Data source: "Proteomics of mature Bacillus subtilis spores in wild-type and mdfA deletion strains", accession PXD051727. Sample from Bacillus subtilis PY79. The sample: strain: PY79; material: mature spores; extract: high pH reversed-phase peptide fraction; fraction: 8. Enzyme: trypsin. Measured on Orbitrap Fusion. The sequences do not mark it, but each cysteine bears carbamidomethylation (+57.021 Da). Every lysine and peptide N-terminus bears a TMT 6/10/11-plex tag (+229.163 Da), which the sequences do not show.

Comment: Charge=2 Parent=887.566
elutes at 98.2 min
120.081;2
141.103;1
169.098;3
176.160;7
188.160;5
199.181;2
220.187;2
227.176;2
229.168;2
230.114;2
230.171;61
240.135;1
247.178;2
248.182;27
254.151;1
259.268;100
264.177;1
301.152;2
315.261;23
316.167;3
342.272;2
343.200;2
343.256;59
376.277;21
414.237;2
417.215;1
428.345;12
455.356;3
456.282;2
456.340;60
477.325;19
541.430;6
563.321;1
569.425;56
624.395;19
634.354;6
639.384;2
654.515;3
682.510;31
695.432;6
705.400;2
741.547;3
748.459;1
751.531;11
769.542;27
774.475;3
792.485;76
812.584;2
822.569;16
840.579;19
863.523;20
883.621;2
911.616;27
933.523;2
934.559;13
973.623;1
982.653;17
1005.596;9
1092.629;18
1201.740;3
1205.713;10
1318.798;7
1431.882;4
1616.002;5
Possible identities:
* LILLSAAAPAFTK, 0.99
Calculated monoisotopic mass: 1773.1170 Da
Backbone bonds with an ion: 12 of 12
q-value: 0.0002
Protein match: AB hydrolase superfamily protein YisY (yisY, O06734)
Residues: 117-129
Organism: Bacillus subtilis
Matched peaks:
- y(1)+, 376.277
- y(2)+, 477.325
- y(3)+, 624.395
- y(4)+, 695.432
- y(5)+, 792.485
- y(6)+, 863.523
- y(7)+, 934.559
- y(8)+, 1005.596
- y(9)+, 1092.629
- y(10)+, 1205.713
- y(11)+, 1318.798
- y(12)+, 1431.882
- b(1)+, 343.256
- b(2)+, 456.340
- b(3)+, 569.425
- b(4)+, 682.510
- b(5)+, 769.542
- b(6)+, 840.579
- b(7)+, 911.616
- b(8)+, 982.653
- y(5)-H2O+, 774.475
- b(5)-H2O+, 751.531
- b(6)-H2O+, 822.569
- a(1)+, 315.261
- a(2)+, 428.345
- a(3)+, 541.430
- a(4)+, 654.515
- a(5)+, 741.547
- a(6)+, 812.584
- a(7)+, 883.621
- int(AP-CO), 141.103
- int(AP), 169.098
- int(IL-CO), 199.181
- int(IL), 227.176
- int(SAA), 230.114
- int(AAP), 240.135
- int(SAAA), 301.152
- int(PAF), 316.167
- int(LSAA), 343.200
- int(PAFT), 417.215
- F immonium, 120.081
- whole tag, 230.171